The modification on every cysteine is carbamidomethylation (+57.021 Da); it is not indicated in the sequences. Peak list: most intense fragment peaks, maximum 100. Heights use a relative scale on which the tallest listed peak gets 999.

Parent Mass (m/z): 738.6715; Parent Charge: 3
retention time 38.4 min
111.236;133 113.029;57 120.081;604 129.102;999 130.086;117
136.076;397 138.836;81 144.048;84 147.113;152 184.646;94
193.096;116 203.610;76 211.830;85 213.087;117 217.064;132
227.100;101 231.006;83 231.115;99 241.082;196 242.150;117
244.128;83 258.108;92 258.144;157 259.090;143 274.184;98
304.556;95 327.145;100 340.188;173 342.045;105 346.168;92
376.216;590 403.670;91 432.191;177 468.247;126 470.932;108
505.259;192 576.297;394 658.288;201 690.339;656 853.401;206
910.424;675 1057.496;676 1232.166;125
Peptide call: SQ[+0.9840]KSPELQEEFGYNAETQK
Confidence: possible
Lower-ranked matches: SQKSPELQ[+0.9840]EEFGYNAETQK (unlikely); SQKSPELQEEFGYNAETQK picked at isotope +1 (unlikely)
Taxon: Homo sapiens
Fragment annotation for the first candidate: 147.113: y_1, 376.216: y_3, 505.259: y_4, 576.297: y_5, 690.339: y_6, 853.401: y_7, 910.424: y_8, 1057.496: y_9, 658.288: y_11++, 129.102: y_1-H2O, 130.086: y_1-NH3, 258.144: y_2-NH3, 244.128: y_4-H2O++, 227.100: int PE, 241.082: int EE-H2O, 242.150: int LQ, 258.108: int QE, 259.090: int EE, 340.188: int PEL, 468.247: int PELQ, 120.081: imm. F, 136.076: imm. Y

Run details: Species of origin: Homo sapiens. For these spectra the fragmentation method was HCD.